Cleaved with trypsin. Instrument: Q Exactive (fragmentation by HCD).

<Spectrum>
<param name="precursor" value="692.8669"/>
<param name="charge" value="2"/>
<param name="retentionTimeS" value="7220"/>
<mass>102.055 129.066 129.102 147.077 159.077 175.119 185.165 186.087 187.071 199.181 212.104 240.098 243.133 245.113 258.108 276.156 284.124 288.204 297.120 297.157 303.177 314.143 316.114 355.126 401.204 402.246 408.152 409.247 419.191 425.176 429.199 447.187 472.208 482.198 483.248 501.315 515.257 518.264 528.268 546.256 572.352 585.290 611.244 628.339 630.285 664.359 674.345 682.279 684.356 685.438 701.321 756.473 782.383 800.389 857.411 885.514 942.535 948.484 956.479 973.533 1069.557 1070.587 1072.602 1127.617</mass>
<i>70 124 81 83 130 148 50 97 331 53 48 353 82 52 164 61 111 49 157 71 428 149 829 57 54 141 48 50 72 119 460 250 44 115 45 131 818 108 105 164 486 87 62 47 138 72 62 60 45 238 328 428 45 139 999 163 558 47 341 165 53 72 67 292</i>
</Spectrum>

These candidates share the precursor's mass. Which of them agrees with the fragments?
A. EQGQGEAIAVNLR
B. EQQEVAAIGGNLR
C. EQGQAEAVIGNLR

A, sequence EQGQGEAIAVNLR. Match counts for b and y ions: 13 for A, 6 for B and 9 for C.

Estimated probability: 99%
Fragment annotation:
* 175.119 = y1
* 288.204 = y2
* 402.246 = y3
* 501.315 = y4
* 572.352 = y5
* 685.438 = y6
* 756.473 = y7
* 885.514 = y8
* 942.535 = y9
* 1070.587 = y10
* 1127.617 = y11
* 628.339 = y12 2+
* 258.108 = b2
* 240.098 = b2-H2O
* 297.120 = b3-H2O
* 425.176 = b4-H2O
* 482.198 = b5-H2O
* 611.244 = b6-H2O
* 682.279 = b7-H2O
* 102.055 = a1
* 684.356 = parent-NH3 2+
* 314.143 = int QGQ